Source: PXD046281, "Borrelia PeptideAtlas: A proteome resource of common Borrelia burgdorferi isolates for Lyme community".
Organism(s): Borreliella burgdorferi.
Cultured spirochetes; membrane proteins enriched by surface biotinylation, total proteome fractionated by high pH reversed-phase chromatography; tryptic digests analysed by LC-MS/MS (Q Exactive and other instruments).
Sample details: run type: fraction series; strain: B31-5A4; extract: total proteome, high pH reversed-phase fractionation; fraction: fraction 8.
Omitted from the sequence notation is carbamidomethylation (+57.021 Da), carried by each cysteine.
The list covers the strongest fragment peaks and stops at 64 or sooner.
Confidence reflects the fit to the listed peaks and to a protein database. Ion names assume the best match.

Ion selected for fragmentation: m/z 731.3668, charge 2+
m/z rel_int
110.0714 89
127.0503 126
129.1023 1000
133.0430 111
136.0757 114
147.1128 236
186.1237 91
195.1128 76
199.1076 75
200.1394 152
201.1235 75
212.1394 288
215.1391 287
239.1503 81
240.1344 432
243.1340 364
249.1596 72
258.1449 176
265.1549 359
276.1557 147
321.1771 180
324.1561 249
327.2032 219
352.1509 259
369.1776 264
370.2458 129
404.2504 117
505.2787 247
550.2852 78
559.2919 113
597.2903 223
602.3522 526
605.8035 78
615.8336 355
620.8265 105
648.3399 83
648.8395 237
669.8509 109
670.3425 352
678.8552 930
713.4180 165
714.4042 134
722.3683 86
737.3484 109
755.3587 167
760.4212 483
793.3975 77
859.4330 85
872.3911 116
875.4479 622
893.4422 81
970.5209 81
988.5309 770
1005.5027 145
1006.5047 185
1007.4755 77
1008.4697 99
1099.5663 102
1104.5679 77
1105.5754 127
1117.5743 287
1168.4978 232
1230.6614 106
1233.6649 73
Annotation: no ion series assigned
Candidates, best first: no reliable match
Neutral mass: 1460.719 Da